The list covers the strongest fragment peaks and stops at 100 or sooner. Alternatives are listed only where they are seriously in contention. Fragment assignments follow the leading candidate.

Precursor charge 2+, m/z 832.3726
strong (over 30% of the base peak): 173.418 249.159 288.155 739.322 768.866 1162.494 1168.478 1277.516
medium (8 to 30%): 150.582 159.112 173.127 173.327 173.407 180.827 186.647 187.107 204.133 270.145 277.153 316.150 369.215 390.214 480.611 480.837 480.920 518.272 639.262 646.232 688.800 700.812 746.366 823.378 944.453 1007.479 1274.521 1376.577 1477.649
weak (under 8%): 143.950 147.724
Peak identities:
ion	m/z
a2	159.112
b2	187.107
y2	204.133
b3-H2O	270.145
b3	288.155
int TVD	316.150
b4-H2O	369.215
y3	390.214
y5	518.272
y12++	639.262
y13++	688.800
y14++	739.322
precursor-H2O++	823.378
y9	944.453
y11	1162.494
b13	1274.521
y12	1277.516
y13	1376.577
y14	1477.649
Rank 1: SVTVDGC[Carboxymethyl]TSHTGAWGK [0.99]
Mods: carboxymethylation on C7 | Chemical formula: C69H106N20O26S | Theoretical neutral mass: 1662.7308 Da | Matched intensity: 52% | Bonds covered: 8 of 15 | Precursor neutral mass: 1662.731 Da | Specificity: one end was not made by the enzyme | Order not shown by the fragments: S1-V2, G6-C7, T8-T11, G12-A13, G15-K16

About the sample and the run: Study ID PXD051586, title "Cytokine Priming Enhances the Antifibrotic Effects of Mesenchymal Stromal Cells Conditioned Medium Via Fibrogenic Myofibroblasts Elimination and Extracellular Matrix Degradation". Source organism: Homo sapiens. Sample conditions: strain: adipose-derived mesenchymal stromal cells; material: conditioned medium; treatment: none (resting); extract: proteins retained on 3 kDa filter. Peptides were generated by digestion with trypsin. MS instrument: Orbitrap Fusion.